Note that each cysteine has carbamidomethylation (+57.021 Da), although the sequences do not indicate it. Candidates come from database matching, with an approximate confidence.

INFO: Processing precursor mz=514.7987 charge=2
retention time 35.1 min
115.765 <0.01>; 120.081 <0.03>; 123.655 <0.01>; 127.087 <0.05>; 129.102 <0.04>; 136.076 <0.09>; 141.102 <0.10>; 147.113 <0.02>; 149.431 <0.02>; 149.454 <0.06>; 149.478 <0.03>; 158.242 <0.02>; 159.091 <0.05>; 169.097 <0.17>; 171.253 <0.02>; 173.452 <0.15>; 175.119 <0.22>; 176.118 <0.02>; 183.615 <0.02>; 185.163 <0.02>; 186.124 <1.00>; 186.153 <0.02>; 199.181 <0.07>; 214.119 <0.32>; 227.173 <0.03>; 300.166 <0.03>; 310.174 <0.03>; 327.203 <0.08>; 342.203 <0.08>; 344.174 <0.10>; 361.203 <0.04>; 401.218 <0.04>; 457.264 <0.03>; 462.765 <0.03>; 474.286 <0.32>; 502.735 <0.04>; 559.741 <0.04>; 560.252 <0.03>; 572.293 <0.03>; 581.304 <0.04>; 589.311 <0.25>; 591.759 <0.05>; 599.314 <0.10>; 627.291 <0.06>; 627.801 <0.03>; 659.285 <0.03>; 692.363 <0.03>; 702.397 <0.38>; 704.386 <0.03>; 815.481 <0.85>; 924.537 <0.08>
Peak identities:
- y1 +R, 175.12
- y2 +W, 361.20
- y3 +L, 474.29
- y4 +D, 589.31
- y5 +I, 702.40
- y6 +L, 815.48
- b2 +NV, 214.12
- b3 +L, 327.20
- y2-NH3, 344.17
- y3-NH3, 457.26
- y4-NH3, 572.29
- b3-NH3, 310.17
- a2, 186.12
- internal LID, 342.20
- immonium W, 159.09
Call: NVLIDLWR (0.99)
Modified residues: none
Calculated monoisotopic mass: 1027.5815 Da
Precursor error: +1.3 ppm
Bond coverage: 6 of 7
Observed mass: 1027.583 Da
Order not fixed by the main ion series: N1-V2

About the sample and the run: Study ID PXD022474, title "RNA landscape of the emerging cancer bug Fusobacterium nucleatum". Species sampled: Fusobacterium nucleatum subsp. nucleatum ATCC 23726. Experimental condition: strain: ATCC 23726. The digestion used trypsin. Instrument = Orbitrap Fusion; fragmentation = HCD.